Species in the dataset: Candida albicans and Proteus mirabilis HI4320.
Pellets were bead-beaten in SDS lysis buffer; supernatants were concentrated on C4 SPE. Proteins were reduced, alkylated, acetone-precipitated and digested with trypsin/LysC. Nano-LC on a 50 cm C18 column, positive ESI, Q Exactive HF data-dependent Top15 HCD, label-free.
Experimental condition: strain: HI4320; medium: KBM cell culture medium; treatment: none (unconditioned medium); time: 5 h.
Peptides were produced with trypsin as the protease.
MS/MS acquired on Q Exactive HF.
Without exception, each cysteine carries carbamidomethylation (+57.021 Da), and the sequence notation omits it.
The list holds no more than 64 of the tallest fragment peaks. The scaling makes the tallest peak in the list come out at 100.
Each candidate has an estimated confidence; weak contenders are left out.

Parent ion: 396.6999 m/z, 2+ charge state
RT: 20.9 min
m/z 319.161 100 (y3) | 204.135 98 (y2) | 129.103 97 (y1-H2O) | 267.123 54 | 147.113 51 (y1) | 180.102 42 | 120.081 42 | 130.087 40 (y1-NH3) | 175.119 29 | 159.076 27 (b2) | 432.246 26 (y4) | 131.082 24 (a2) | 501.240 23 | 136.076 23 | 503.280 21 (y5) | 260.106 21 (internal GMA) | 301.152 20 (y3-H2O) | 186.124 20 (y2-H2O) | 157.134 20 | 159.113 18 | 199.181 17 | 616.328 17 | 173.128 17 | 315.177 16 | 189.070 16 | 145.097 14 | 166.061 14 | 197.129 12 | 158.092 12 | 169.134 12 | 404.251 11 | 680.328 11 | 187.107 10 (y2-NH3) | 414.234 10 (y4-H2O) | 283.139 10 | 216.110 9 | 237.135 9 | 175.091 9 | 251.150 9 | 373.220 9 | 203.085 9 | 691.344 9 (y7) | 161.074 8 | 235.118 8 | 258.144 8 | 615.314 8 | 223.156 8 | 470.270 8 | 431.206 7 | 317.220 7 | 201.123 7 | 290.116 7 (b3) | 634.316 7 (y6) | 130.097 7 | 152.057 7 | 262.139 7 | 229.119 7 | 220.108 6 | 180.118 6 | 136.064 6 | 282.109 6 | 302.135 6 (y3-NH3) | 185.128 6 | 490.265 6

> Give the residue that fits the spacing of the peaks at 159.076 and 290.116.
The residue matching the gap of 131.040 is methionine (M), residue mass 131.040.

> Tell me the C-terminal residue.
Lysine, i.e. K.

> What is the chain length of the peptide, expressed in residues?
It contains 8 residues.

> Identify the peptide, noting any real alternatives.
1) TGMAIN(+0.98)GK (confidence 0.99)

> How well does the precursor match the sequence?
Computed m/z 396.6996, giving +0.6 ppm error.

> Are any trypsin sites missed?
None.

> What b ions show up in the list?
b2 and b3.

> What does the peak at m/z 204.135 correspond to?
m/z 204.135 is due to y2, that is, the last 2 residues (GK), charge 1+.